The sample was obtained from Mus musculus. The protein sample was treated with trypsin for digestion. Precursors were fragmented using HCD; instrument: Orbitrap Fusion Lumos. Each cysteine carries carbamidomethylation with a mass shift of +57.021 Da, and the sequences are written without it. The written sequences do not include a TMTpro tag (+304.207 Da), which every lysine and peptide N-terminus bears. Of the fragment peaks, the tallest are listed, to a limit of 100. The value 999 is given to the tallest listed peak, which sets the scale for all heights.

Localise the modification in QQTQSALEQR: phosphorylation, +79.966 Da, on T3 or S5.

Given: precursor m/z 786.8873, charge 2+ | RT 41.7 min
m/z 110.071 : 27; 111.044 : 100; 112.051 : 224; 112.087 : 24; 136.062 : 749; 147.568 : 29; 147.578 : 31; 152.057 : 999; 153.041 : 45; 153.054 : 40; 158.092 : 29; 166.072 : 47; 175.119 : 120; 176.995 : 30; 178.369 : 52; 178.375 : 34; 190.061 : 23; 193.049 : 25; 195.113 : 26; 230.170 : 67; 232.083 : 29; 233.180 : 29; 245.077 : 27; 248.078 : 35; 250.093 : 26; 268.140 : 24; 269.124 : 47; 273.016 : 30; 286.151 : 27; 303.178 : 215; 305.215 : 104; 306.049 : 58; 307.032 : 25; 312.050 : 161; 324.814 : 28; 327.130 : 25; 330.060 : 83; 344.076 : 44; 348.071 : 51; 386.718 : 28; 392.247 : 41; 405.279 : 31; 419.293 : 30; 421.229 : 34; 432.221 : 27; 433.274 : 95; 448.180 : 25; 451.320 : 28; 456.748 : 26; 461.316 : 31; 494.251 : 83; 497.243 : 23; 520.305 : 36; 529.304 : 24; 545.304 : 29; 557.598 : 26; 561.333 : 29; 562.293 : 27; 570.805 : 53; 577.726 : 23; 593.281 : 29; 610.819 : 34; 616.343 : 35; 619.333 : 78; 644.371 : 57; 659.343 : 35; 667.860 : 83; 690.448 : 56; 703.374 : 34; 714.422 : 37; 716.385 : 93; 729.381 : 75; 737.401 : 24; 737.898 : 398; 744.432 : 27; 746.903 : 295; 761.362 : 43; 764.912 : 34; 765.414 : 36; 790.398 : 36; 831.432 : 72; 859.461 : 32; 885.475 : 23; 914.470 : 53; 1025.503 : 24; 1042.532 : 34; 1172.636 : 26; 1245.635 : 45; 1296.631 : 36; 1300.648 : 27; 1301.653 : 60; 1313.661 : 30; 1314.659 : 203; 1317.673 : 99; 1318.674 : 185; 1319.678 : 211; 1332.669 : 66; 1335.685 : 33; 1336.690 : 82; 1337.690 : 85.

The site that agrees with y6 at 703.374 and y7 at 831.432 is T3 and not S5. The modification is placed on T3, which gives QQT[+79.9663]QSALEQR.

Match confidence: firm
Peaks accounted for: 112.087 -> immonium R-17 | 158.092 -> y1-17 | 175.119 -> y1 | 286.151 -> y2-17 | 303.178 -> y2 | 305.215 -> intact tag | 405.279 -> a1 | 432.221 -> y3 | 433.274 -> b1 | 545.304 -> y4 | 561.333 -> b2 | 616.343 -> y5 | 644.371 -> b3-98 | 703.374 -> y6 | 737.898 -> precursor-98^2 | 831.432 -> y7 | 859.461 -> b5-98 | 914.470 -> y8-98 | 1042.532 -> y9-98